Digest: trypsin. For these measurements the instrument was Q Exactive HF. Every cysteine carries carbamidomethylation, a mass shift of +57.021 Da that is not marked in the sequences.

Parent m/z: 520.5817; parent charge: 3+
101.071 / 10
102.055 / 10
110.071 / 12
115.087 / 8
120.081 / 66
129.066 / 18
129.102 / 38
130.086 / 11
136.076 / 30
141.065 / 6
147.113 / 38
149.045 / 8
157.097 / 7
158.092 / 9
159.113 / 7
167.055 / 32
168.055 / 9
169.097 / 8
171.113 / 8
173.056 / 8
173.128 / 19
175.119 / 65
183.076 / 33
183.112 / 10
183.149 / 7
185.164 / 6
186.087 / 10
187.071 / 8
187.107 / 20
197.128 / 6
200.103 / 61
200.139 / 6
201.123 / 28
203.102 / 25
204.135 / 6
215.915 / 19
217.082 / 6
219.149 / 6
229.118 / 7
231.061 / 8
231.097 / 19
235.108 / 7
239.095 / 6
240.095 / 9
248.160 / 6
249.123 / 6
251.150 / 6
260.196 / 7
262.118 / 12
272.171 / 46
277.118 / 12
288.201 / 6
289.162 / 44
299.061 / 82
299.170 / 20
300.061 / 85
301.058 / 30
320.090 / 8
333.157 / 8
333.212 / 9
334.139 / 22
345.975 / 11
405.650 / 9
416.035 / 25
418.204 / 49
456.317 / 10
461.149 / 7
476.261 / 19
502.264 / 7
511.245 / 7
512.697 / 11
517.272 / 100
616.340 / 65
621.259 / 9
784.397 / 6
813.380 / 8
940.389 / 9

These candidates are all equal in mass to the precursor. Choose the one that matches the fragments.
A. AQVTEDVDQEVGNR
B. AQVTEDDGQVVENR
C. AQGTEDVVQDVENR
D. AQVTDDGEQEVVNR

The answer is B, AQVTEDDGQVVENR.

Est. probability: 0.99
What each peak is: 175.119 = y1 | 289.162 = y2 | 418.204 = y3 | 517.272 = y4 | 616.340 = y5 | 200.103 = b2 | 299.170 = b3 | 158.092 = y1-NH3 | 784.397 = y7-NH3 | 183.076 = b2-NH3 | 511.245 = b5-H2O | 461.149 = int TEDD | 101.071 = imm Q | 102.055 = imm E